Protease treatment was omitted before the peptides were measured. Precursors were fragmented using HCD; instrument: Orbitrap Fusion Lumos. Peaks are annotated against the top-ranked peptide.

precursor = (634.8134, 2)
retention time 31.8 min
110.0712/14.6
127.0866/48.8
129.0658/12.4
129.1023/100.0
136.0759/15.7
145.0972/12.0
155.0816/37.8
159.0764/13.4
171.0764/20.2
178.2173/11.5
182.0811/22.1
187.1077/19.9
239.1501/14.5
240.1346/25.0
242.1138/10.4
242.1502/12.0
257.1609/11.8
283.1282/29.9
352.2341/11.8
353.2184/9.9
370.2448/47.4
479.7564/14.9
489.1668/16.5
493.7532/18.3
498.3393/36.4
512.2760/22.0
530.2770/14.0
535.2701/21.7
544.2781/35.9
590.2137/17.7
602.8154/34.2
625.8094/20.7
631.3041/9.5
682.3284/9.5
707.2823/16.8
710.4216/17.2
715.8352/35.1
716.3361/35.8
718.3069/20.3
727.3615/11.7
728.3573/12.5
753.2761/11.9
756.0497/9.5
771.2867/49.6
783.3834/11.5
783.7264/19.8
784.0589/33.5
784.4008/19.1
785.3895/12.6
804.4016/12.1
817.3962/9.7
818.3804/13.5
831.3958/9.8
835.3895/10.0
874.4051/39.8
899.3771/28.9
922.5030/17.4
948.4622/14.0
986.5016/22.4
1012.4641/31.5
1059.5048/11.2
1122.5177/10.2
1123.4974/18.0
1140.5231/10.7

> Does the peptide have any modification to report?
Yes, record oxidation on M7.

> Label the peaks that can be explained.
y1 +Y 182.0811, y2 +T 283.1282, y6 771.2867, y7 +K 899.3771, y8 +I 1012.4641, y9 +Q 1140.5231, b2 +KQ 257.1609, b3 +I 370.2448, b4 +K 498.3393, b6 +PD 710.4216, b8 +M(ox)E 986.5016, b8 2+ 493.7532, b9 2+ +T 544.2781, y6-H2O 753.2761, y8-CH4SO 948.4622, y9-H2O 1122.5177, y9-NH3 1123.4974, b2-H2O 239.1501, b2-NH3 240.1346, b3-H2O 352.2341, b3-NH3 353.2184, b8-CH4SO 922.5030, b9-H2O 2+ 535.2701, prec-CH4SO 2+ 602.8154, prec-H2O 2+ 625.8094, PDM(ox)E internal 489.1668, PDM(ox)ET internal 590.2137, imm. Y 136.0759

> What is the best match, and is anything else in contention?
KQIKPDM(ox)ETY 99%

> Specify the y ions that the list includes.
y1, y2, y6, y7, y8 and y9.